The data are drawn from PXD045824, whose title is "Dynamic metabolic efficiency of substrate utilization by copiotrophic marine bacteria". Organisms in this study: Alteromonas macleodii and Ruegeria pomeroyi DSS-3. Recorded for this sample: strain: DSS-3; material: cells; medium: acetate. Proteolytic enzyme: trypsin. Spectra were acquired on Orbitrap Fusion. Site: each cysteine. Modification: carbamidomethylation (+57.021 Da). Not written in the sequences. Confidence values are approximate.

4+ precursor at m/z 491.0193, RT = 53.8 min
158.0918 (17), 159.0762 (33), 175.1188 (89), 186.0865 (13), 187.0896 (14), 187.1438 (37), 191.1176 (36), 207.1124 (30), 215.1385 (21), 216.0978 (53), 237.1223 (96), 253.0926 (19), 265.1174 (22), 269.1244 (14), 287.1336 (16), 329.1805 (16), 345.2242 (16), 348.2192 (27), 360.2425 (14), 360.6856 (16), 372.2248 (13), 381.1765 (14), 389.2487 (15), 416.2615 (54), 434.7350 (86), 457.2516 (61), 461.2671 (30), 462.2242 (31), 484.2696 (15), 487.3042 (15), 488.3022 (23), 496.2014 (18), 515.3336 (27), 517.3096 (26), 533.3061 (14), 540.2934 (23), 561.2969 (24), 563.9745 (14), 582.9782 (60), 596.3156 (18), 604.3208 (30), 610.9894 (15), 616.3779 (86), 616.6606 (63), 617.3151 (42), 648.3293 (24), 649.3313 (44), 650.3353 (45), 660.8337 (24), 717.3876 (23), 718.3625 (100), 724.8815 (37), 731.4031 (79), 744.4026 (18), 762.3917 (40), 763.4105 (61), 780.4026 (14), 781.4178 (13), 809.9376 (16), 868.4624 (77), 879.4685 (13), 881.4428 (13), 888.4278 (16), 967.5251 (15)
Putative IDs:
  ITGAGLKESHVHDVQITR 99%
Modifications: none | Chemical formula: C84H141N27O27 | Calculated mass: 1960.0490 Da | Bonds covered: 15 of 17 | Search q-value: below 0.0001 | Protein: Inosine-5'-monophosphate dehydrogenase (guaB, Q5LRT5) | Protein positions: 457-474 | Protein's organism: Ruegeria pomeroyi | Neutral mass: 1960.048 Da | Stretches of unproven order: S9-H10, I16-T17
Fragment matches:
m/z 175.1188: y1
m/z 616.3779: y5
m/z 434.7350: y7 2+
m/z 731.4031: y6
m/z 868.4624: y7
m/z 616.6606: y17 3+
m/z 582.9782: y16 3+
m/z 724.8815: y12 2+
m/z 187.1438: a2
m/z 159.0762: int. TG
m/z 517.3096: y4
m/z 660.8337: y11 2+
m/z 540.2934: y14 3+
m/z 215.1385: b2
m/z 253.0926: int. HD
m/z 596.3156: y10 2+
m/z 158.0918: y1-NH3
m/z 809.9376: y14 2+
m/z 287.1336: int. TGAG
m/z 967.5251: y8
m/z 389.2487: y3
m/z 484.2696: y8 2+
m/z 563.9745: y15 3+
m/z 781.4178: y13 2+
m/z 186.0865: int. GAG
m/z 372.2248: y3-NH3